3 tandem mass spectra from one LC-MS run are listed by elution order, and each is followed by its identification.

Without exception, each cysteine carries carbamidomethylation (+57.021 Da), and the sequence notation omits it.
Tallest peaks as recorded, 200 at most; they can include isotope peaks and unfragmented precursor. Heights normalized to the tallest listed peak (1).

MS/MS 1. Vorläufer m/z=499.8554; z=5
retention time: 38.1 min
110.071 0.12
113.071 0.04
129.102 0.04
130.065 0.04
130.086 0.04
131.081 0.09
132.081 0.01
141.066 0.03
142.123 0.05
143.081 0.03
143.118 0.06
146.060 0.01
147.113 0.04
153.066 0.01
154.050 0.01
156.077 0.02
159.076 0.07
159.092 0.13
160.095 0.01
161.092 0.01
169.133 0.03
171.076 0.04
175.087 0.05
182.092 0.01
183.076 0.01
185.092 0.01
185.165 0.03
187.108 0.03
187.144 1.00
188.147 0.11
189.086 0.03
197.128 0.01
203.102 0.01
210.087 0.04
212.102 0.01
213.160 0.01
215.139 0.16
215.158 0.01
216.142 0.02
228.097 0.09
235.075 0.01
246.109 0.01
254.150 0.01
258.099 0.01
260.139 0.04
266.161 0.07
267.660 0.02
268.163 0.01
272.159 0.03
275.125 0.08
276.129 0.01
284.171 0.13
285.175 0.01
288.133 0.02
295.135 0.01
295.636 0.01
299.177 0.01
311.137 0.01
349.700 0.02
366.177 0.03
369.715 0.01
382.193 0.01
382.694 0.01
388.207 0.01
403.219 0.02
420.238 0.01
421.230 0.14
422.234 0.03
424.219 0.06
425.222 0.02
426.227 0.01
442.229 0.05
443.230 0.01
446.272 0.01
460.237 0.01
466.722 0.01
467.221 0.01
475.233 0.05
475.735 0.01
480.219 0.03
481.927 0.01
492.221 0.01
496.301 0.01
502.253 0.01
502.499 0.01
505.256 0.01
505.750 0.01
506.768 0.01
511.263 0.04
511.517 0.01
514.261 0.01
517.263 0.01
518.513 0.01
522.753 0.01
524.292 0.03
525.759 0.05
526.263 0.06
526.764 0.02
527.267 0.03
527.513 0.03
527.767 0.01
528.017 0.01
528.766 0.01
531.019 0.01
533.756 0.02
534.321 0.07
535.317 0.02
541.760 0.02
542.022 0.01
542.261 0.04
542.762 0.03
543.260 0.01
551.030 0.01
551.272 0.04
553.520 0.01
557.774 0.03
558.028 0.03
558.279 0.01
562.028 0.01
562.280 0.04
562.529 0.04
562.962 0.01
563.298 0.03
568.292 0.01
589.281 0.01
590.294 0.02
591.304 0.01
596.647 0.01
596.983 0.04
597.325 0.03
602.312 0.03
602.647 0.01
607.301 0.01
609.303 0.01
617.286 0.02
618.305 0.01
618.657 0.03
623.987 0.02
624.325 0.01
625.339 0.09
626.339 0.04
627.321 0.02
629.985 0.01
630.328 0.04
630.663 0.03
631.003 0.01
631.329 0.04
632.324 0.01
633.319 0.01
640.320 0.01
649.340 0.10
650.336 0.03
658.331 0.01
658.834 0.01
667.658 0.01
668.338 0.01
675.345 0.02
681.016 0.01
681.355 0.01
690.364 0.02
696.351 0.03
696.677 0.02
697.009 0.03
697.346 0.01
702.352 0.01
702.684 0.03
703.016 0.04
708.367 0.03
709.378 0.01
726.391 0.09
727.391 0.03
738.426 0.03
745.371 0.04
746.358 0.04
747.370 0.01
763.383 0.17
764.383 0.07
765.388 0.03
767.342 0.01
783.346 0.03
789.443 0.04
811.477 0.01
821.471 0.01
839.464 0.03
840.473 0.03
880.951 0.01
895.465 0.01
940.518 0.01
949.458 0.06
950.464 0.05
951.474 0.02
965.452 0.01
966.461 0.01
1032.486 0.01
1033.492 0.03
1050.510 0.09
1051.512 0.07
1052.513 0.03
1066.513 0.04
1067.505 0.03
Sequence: TIGTSM[Oxidation]TTGRPNVITWNDIHHK (99%)
Precursor mass error: +0.8 ppm
Backbone bonds with an ion: 14 of 21
Organism: Homo sapiens
Fragment assignments: immonium H 110.071, y1-H2O+ 129.102, y1-NH3+ 130.086, internal GT-CO 131.081, internal GT-H2O 141.066, y1+ 147.113, internal GT 159.076, immonium W 159.092, immonium W 13C 160.095, internal TS-CO 161.092, internal TS-H2O 171.076, internal TT-H2O 185.092, internal VI-CO 185.165, a2+ 187.144, a2+ 13C 188.147, internal TS 189.086, b2-H2O+ 197.128, internal TT 203.102, internal PN 212.102, internal VI 213.160, b2+ 215.139, b2+ 13C 216.142, internal GTS-H2O 228.097, internal SM[Oxidation] 235.075, internal GTS 246.109, b3-H2O+ 254.150, internal TW-CO 260.139, y2-H2O+ 266.161, y4++ 267.660, y4++ 13C 268.163, b3+ 272.159, internal HH 275.125, internal HH 13C 276.129, y2+ 284.171, y2+ 13C 285.175, internal TW 288.133, internal DIH 366.177, y6++ 382.193, y6++ 13C 382.694, internal IHH 388.207, y3-H2O+ 403.219, y3+ 421.230, y3+ 13C 422.234, internal GRPN 425.222, b5-H2O+ 442.229, b5-H2O+ 13C 443.230, b5+ 460.237, y7-NH3++ 466.722, y7++ 475.233, y7++ 13C 475.735, internal NDIH 480.219, y8++ 525.759, y8++ 13C 526.263, y8++ 13C2 526.764, b11-H2O++ 551.272, y14+++ 562.962, y15+++ 596.647, y16+++ 630.328, y16+++ 13C 630.663, y16+++ 13C2 631.003, y5+ 649.340, y6-H2O+ 745.371, y6-NH3+ 746.358, y6+ 763.383, y6+ 13C 764.383, y6+ 13C2 765.388, y7+ 949.458, y7+ 13C 950.464, y7+ 13C2 951.474, y8-NH3+ 1033.492, y8+ 1050.510, y8+ 13C 1051.512, y8+ 13C2 1052.513

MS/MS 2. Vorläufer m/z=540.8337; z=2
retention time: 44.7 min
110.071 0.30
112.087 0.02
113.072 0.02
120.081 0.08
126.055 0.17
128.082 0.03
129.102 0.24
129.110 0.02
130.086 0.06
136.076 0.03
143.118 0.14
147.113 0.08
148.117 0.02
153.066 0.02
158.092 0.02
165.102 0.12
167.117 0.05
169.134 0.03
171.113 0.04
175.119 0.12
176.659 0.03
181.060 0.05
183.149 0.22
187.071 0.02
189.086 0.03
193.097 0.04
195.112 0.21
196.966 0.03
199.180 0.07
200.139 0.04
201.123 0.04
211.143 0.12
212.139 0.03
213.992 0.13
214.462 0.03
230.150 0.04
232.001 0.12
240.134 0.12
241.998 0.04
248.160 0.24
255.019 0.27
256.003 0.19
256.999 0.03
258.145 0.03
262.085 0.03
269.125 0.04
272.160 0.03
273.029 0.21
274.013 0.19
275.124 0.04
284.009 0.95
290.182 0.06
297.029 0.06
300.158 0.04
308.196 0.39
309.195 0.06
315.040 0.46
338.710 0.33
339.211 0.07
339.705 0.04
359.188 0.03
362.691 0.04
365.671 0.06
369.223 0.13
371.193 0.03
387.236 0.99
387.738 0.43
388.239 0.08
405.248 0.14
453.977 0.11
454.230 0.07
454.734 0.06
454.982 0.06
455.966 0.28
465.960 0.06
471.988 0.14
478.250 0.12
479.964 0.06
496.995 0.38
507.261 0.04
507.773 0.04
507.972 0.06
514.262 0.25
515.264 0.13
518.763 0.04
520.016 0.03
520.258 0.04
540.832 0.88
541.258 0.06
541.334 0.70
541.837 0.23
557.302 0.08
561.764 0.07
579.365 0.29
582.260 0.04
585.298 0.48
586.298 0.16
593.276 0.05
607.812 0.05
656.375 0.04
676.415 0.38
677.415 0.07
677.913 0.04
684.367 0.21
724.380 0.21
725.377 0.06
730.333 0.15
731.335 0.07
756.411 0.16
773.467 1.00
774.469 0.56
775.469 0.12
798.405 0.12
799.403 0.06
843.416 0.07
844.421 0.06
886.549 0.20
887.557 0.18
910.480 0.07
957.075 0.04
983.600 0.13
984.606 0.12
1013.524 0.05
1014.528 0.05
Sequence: PPLPPPLPPR (99%)
Precursor mass error: +3.4 ppm
Backbone bonds with an ion: 7 of 9
Organism: Homo sapiens
Fragment assignments: immonium R-NH3 112.087, y1-NH3+ 158.092, a2+ 167.117, y1+ 175.119, b2+ 195.112, y5++ 290.182, b3+ 308.196, y6++ 338.710, y6++ 13C 339.211, y3+ 369.223, y7++ 387.236, y7++ 13C 387.738, y7++ 13C2 388.239, b4+ 405.248, p++ 540.832, p++ 13C 541.334, p++ 13C2 541.837, y5+ 579.365, y6+ 676.415, y6+ 13C 677.415, y7+ 773.467, y7+ 13C 774.469, y7+ 13C2 775.469, y8+ 886.549, y8+ 13C 887.557, y9+ 983.600, y9+ 13C 984.606

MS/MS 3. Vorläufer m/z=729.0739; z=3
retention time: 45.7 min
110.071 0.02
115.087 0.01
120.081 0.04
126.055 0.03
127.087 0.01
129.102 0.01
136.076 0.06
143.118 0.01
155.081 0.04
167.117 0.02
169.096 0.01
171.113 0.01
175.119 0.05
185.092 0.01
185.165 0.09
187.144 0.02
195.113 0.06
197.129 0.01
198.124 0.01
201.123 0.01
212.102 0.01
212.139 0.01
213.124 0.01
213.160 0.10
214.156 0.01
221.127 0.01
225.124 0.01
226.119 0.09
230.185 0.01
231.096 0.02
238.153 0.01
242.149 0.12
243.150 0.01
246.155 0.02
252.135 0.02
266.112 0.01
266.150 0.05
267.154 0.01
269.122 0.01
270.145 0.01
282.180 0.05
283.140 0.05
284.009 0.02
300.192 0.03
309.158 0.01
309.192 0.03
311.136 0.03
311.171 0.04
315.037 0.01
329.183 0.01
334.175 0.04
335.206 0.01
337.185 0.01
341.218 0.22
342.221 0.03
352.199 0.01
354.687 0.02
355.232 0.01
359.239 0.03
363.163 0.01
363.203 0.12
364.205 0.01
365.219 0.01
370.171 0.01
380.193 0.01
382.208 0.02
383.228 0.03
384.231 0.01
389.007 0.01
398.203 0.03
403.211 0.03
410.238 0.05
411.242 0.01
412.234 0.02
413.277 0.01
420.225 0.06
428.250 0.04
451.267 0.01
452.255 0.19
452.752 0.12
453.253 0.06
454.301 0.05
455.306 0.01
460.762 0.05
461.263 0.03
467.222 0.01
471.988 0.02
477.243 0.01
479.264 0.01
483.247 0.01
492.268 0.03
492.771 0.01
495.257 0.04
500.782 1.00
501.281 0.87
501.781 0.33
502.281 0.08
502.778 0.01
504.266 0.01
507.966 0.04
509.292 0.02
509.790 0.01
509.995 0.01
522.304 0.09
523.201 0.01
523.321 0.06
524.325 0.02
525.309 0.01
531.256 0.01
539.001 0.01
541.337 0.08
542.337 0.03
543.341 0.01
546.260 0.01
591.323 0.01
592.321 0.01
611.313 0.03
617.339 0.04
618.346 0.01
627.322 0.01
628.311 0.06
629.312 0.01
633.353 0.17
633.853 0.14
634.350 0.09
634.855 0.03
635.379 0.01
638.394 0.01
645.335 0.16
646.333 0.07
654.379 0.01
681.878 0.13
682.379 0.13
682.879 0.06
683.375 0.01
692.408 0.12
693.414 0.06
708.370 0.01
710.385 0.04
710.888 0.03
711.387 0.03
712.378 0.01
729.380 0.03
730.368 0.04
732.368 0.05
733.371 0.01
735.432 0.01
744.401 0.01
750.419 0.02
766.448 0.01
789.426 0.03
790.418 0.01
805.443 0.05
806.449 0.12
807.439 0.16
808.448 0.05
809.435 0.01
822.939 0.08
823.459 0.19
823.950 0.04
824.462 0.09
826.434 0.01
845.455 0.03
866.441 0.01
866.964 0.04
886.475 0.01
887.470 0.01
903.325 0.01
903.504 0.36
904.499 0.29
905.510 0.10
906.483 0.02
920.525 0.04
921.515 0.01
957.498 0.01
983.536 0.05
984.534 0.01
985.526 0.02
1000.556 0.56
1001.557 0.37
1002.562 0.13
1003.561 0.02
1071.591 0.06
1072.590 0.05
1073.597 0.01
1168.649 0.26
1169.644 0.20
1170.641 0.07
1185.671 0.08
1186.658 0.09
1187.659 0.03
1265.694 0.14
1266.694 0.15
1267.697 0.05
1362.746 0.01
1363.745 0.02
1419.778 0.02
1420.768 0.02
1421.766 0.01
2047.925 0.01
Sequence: VLQLSPQGPPPAPPNGLYLAR (99%)
Precursor mass error: -2.6 ppm
Backbone bonds with an ion: 19 of 20
Organism: Homo sapiens
Fragment assignments: internal GP-CO 127.087, immonium Y 136.076, internal GL-CO 143.118, internal GP 155.081, internal PP-CO 167.117, internal PA 169.096, internal GL 171.113, y1+ 175.119, internal SP 185.092, a2+ 185.165, internal PP 195.113, internal PQ-CO 198.124, internal LS 201.123, internal PN 212.102, b2+ 213.160, internal LQ-CO 214.156, internal PQ 226.119, internal LQ 242.149, internal LQ 13C 243.150, y2+ 246.155, internal GPP 252.135, internal PPA 266.150, internal PPA 13C 267.154, internal PNG 269.122, internal PQG 283.140, internal PPN 309.158, internal QLS-H2O 311.171, internal QLS 329.183, internal GLY 334.175, b3+ 341.218, b3+ 13C 342.221, internal LQL 355.232, y3+ 359.239, internal PPPA 363.203, internal PPPA 13C 364.205, internal SPQG 370.171, internal PQGP 380.193, internal PNGL 382.208, y8++ 452.255, b4+ 454.301, b4+ 13C 455.306, internal PQGPP 477.243, internal PPNGL 479.264, y9-NH3++ 492.268, y9-NH3++ 13C 492.771, y9++ 500.782, y9++ 13C 501.281, y9++ 13C2 501.781, y9++ 13C3 502.281, y4+ 522.304, b5-H2O+ 523.321, b5-H2O+ 13C 524.325, b5+ 541.337, b5+ 13C 542.337, b5+ 13C2 543.341, y12++ 633.353, y12++ 13C 633.853, y12++ 13C2 634.350, y12++ 13C3 634.855, y5+ 635.379, b6+ 638.394, y13++ 681.878, y13++ 13C 682.379, y13++ 13C2 682.879, y13++ 13C3 683.375, y6+ 692.408, y6+ 13C 693.414, y14++ 710.385, y14++ 13C 710.888, y14++ 13C2 711.387, b7+ 766.448, y7-NH3+ 789.426, y7+ 806.449, y16++ 822.939, b8+ 823.459, b8+ 13C 824.462, y8-NH3+ 886.475, y8+ 903.504, y8+ 13C 904.499, y8+ 13C2 905.510, b9+ 920.525, y9-NH3+ 983.536, y9-NH3+ 13C 984.534, y9+ 1000.556, y9+ 13C 1001.557, y9+ 13C2 1002.562, y9+ 13C3 1003.561, y10+ 1071.591, y10+ 13C 1072.590, y10+ 13C2 1073.597, y11+ 1168.649, y11+ 13C 1169.644, y11+ 13C2 1170.641, b12+ 1185.671, y12+ 1265.694, y12+ 13C 1266.694, y12+ 13C2 1267.697, y13+ 1362.746, y13+ 13C 1363.745, y14+ 1419.778

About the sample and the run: The biological source of the sample is Homo sapiens. Method used for fragmentation: HCD.